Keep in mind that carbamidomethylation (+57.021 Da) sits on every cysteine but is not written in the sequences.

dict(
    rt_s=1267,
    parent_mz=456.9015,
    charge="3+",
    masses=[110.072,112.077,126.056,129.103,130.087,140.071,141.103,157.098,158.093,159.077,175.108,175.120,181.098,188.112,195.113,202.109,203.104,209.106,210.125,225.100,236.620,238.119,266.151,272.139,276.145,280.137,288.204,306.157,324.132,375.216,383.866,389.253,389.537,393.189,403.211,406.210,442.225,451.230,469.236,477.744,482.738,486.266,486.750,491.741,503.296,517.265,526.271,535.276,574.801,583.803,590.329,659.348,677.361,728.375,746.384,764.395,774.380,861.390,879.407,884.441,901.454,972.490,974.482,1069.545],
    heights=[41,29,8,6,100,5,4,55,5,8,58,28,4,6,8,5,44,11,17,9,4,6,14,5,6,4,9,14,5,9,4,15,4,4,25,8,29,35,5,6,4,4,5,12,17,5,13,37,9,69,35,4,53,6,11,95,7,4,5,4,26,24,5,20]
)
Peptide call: TTPPAHSSSNTIR
P(correct): 0.99
PTMs: none; Elemental formula: C56H93N19O21; Explained intensity: 69%; Bond coverage: 11 of 12; Source protein: Spindle assembly abnormal protein 6 homolog (SASS6, Q6UVJ0)
Matched peaks: 764.395 y7; 583.803 y11 2+; 175.108 a2; 677.361 y6; 203.104 b2; 110.072 H immonium; 535.276 y10 2+; 590.329 y5; 451.230 y8 2+; 442.225 y8-H2O 2+; 175.120 y1; 901.454 y8; 403.211 internal PPAH; 972.490 y9; 1069.545 y10; 503.296 y4; 389.253 y3; 306.157 internal PAH; 266.151 internal PPA; 526.271 y10-H2O 2+; 209.106 internal AH; 746.384 y7-H2O; 225.100 internal HS; 574.801 y11-H2O 2+; 288.204 y2; 195.113 internal PP; 477.744 y9-H2O 2+; 486.750 y9 2+; 158.093 y1-NH3; 659.348 y6-H2O; 486.266 y4-NH3; 389.537 y11 3+; 393.189 internal PAHS

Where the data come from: The sample analysed here came from Homo sapiens. Fragmented by HCD.